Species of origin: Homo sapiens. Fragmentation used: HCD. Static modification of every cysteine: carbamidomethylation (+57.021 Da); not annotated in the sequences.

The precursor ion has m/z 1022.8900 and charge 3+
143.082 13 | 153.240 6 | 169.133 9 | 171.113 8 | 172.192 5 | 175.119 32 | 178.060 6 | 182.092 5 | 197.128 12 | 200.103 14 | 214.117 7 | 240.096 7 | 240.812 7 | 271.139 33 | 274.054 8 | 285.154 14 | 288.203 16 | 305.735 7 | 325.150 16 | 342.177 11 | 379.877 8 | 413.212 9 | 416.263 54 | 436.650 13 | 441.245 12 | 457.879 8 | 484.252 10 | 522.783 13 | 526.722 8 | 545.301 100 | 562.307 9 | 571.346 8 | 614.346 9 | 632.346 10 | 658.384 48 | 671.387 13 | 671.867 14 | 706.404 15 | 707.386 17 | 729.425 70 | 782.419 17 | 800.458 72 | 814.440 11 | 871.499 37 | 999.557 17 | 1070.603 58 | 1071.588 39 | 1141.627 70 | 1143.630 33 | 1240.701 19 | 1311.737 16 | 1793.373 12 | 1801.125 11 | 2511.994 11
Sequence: AGHPVVAAQAAAVQAAAAQAAVAAQAAALEQLR with an M+1 precursor (0.90)
Formula: C132H221N43O41; Theoretical neutral mass: 3064.6530 Da; Explained intensity: 77%; Backbone bonds with an ion: 19 of 32; Protein match: AT-rich interactive domain-containing protein 3A (ARID3A, Q99856)
Fragment assignments:
- y(1), 175.12
- y(2), 288.20
- y(3), 416.26
- y(4), 545.30
- y(5), 658.38
- y(6), 729.43
- y(7), 800.46
- y(8), 871.50
- y(9), 999.56
- y(10), 1070.60
- y(11), 1141.63
- y(12), 1240.70
- y(13), 1311.74
- b(4)^2, 182.09
- b(7), 632.35
- b(12)^2, 522.78
- b(13), 1143.63
- b(15)^2, 671.87
- b(16)^2, 707.39
- y(11)-H2O^2, 562.31
- y(16)-H2O^2, 782.42
- b(7)-H2O, 614.35
- int AA, 143.08
- int PV-CO, 169.13
- int VA, 171.11
- int PV, 197.13
- int AQ, 200.10
- int AAA, 214.12
- int AAQ, 271.14
- int AAAA, 285.15
- int AAQA, 342.18